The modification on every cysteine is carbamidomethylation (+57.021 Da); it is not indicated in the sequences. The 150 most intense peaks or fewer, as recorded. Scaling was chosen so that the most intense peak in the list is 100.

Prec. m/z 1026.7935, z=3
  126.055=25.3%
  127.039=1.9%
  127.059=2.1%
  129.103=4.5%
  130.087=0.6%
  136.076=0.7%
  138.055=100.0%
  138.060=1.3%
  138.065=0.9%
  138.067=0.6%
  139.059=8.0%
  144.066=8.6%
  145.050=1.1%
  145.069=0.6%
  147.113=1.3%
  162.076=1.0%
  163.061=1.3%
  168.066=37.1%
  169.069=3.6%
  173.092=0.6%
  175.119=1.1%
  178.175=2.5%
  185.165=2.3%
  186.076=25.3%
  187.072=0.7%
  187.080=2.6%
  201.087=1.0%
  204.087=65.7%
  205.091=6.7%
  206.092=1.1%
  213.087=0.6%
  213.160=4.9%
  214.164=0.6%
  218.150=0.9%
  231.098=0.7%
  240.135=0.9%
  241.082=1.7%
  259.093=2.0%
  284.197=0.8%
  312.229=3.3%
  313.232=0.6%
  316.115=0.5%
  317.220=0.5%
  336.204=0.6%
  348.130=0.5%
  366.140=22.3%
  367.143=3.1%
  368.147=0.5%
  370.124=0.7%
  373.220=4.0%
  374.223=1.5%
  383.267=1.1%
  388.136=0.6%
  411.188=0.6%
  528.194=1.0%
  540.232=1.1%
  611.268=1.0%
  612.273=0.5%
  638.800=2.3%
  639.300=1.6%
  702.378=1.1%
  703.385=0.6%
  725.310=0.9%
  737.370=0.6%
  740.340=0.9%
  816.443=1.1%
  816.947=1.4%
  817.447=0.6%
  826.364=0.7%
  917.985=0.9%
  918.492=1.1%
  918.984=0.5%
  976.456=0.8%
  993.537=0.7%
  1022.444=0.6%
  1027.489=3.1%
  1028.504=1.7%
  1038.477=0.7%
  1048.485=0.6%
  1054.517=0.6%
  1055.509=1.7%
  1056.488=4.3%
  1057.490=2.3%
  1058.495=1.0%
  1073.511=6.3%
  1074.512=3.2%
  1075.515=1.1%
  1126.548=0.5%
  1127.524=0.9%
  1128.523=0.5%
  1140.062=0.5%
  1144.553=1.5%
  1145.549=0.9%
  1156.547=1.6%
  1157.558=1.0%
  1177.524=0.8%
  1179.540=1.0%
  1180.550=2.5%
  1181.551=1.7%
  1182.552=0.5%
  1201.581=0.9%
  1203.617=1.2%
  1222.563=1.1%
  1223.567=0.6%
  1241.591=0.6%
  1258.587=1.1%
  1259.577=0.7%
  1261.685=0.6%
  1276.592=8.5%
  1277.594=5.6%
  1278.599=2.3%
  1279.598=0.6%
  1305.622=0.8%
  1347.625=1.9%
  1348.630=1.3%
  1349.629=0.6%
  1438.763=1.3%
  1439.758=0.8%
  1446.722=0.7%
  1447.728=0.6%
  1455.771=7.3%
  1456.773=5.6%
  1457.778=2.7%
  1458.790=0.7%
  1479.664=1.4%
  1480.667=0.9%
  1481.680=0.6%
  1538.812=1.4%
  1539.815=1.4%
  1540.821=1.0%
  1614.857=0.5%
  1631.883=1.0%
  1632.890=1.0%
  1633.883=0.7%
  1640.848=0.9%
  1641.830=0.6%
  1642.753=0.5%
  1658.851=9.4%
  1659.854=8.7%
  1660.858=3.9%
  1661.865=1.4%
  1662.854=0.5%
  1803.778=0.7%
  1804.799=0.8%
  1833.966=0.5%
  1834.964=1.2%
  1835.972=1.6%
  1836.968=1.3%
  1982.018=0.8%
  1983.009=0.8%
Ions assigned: 147.113: y1 +K; 1073.511: y10; 1144.553: y11 +A; 213.160: b2 +VL; 312.229: b3 +V; 383.267: b4 +A; 129.103: y1-H2O; 1055.509: y10-H2O; 1056.488: y10-NH3; 185.165: a2; 138.055: oxonium HexNAc fragment; 144.066: oxonium HexNAc fragment; 168.066: oxonium HexNAc-2H2O; 186.076: oxonium HexNAc-H2O; 204.087: oxonium HexNAc; 366.140: oxonium HexHexNAc; 528.194: oxonium Hex2HexNAc; 1455.771: Y0; 1658.851: Y1; 173.092: int EA-CO; 201.087: int EA; 231.098: int EE-CO; 241.082: int EE-H2O; 259.093: int EE; 284.197: int LVA; 411.188: int PPSE; 540.232: int PPSEE; 611.268: int PPSEEA; 145.069: oxonium HexNAc fragment isotope; 169.069: oxonium HexNAc-2H2O isotope; 187.080: oxonium HexNAc-H2O isotope; 205.091: oxonium HexNAc isotope; 206.092: oxonium HexNAc 2nd isotope; 214.164: b2 isotope; 313.232: b3 isotope; 367.143: oxonium HexHexNAc isotope; 368.147: oxonium HexHexNAc 2nd isotope; 612.273: int PPSEEA isotope; 1057.490: y10-NH3 isotope; 1058.495: y10-NH3 2nd isotope; 1074.512: y10 isotope; 1075.515: y10 2nd isotope; 1145.549: y11 isotope; 1456.773: Y0 isotope; 1457.778: Y0 2nd isotope; 1458.790: Y0 3rd isotope; 1659.854: Y1 isotope; 1660.858: Y1 2nd isotope; 1661.865: Y1 3rd isotope
Sequence: VLVAPPSEEAN[Glycan:HexNAc4Hex5]TTK (strong)
PTMs: an N-glycan of composition HexNAc4Hex5 on N11; Formula: C125H208N20O68; Error: +5.0 ppm; Precursor neutral mass: 3077.359 Da; Residues the ladder does not order: V1-L2, P5-T13

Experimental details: The enzyme used for digestion was trypsin. Instrument: Orbitrap Fusion Lumos; fragmentation: HCD.